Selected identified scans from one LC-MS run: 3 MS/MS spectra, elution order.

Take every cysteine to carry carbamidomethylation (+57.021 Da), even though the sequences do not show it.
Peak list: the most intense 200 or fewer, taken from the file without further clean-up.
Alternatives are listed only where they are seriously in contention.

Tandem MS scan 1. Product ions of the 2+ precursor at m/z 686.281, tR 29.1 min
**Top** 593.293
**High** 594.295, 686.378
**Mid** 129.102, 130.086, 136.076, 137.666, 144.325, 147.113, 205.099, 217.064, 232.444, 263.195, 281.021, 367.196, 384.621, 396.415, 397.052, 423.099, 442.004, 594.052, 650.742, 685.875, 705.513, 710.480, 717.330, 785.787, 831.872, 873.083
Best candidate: M(ox)DCQEVPEGYK (90%)
Molecular formula: C56H86N14O22S2 | Theoretical neutral mass: 1370.5483 Da | Cleavages seen: 4 of 10 | Neutral mass: 1370.547 Da
What each peak is:
  129.10 y1-H2O
  130.09 y1-NH3
  136.08 imm(Y)
  147.11 y1
  367.20 y3
  423.10 b3
  593.29 y5
  594.30 y5 isotope

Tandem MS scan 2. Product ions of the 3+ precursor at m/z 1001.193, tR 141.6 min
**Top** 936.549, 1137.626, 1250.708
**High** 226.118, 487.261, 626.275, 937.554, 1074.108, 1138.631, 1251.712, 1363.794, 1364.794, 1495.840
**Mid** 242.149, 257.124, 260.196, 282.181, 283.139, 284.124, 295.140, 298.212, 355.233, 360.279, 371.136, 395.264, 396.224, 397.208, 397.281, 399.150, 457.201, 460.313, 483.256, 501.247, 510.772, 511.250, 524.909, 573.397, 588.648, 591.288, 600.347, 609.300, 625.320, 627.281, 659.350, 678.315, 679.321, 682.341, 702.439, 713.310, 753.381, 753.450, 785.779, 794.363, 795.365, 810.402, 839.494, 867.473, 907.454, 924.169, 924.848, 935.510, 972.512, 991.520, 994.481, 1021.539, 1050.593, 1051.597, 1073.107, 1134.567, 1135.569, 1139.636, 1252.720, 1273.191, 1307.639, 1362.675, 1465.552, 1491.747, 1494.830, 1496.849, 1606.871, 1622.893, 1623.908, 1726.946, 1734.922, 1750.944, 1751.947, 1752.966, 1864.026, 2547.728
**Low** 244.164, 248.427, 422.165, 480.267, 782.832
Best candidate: GSSPQGLDDPALLQQMLLSNPHELSLLK (99%)
Molecular formula: C131H217N35O43S | Theoretical neutral mass: 3000.5590 Da | Cleavages seen: 17 of 27 | Neutral mass: 3000.557 Da
What each peak is:
  260.20 y2
  282.18 internal-PAL
  283.14 internal-PQG
  284.12 internal-DPA
  298.21 internal-ALL
  355.23 internal-LLQ
  395.26 internal-PALL
  396.22 internal-PQGL
  397.21 internal-DPAL
  399.15 internal-DDPA
  457.20 b5
  460.31 y4
  501.25 internal-LQQM
  511.25 internal-PQGLD
  573.40 y5
  609.30 b7-H2O
  626.28 internal-PQGLDD
  627.28 internal-PQGLDD isotope
  702.44 y6
  839.49 y7
  867.47 y15-NH3 2+
  924.17 y25 3+
  936.55 y8
  937.55 y8 isotope
  1050.59 y9
  1051.60 y9 isotope
  1073.11 y19 2+
  1137.63 y10
  1138.63 y10 isotope
  1139.64 y10 2nd isotope
  1250.71 y11
  1251.71 y11 isotope
  1252.72 y11 2nd isotope
  1273.19 y23 2+
  1363.79 y12
  1364.79 y12 isotope
  1494.83 y13
  1495.84 y13 isotope
  1496.85 y13 2nd isotope
  1622.89 y14
  1623.91 y14 isotope
  1750.94 y15
  1751.95 y15 isotope
  1864.03 y16

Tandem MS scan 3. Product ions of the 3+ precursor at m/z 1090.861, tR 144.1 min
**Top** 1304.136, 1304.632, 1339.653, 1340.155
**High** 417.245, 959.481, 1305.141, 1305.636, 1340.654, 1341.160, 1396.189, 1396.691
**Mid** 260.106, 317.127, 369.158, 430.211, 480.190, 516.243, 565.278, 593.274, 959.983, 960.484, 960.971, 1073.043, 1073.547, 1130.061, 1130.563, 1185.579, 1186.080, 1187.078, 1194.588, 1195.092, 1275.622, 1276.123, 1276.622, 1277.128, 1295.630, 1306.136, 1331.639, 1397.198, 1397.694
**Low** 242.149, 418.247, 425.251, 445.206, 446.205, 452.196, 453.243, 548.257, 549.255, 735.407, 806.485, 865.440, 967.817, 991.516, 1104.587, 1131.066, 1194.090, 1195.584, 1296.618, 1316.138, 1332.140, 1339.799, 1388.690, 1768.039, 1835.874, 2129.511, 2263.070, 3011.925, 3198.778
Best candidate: YGMQLAGYQNQVGMMEEQLVQLRADLER (90%)
Molecular formula: C139H224N40O45S3 | Theoretical neutral mass: 3269.5631 Da | Cleavages seen: 11 of 27 | Neutral mass: 3269.561 Da
What each peak is:
  242.15 internal-QL
  260.11 internal-MQ
  317.13 internal-GMQ
  417.25 y3
  418.25 y3 isotope
  430.21 internal-GMQL
  452.20 a4
  480.19 b4
  565.28 a5
  593.27 b5
  735.41 y12 2+
  865.44 y14 2+
  959.48 y16 2+
  959.98 y16 2+ isotope
  960.48 y16 2+ 2nd isotope
  1073.04 y18 2+
  1073.55 y18 2+ isotope
  1130.06 y19 2+
  1130.56 y19 2+ isotope
  1131.07 y19 2+ 2nd isotope
  1185.58 y20-NH3 2+
  1186.08 y20-NH3 2+ isotope
  1194.09 y20 2+
  1194.59 y20 2+ isotope
  1195.09 y20 2+ 2nd isotope
  1195.58 y20 2+ 3rd isotope
  1275.62 y21 2+
  1276.12 y21 2+ isotope
  1276.62 y21 2+ 2nd isotope
  1277.13 y21 2+ 3rd isotope
  1295.63 y22-NH3 2+
  1304.14 y22 2+
  1304.63 y22 2+ isotope
  1305.14 y22 2+ 2nd isotope
  1305.64 y22 2+ 3rd isotope
  1339.65 y23 2+
  1340.16 y23 2+ isotope
  1340.65 y23 2+ 2nd isotope
  1341.16 y23 2+ 3rd isotope
  1396.19 y24 2+
  1396.69 y24 2+ isotope
  1397.20 y24 2+ 2nd isotope
  1397.69 y24 2+ 3rd isotope

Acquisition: Derived from Sparus aurata. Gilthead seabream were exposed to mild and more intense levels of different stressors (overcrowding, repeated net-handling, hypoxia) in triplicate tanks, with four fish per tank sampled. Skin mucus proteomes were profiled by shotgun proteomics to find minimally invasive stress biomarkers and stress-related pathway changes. Sample details: material: skin mucus; treatment: hypoxia. Cleavage enzyme: trypsin. Mass spectrometer: Q Exactive.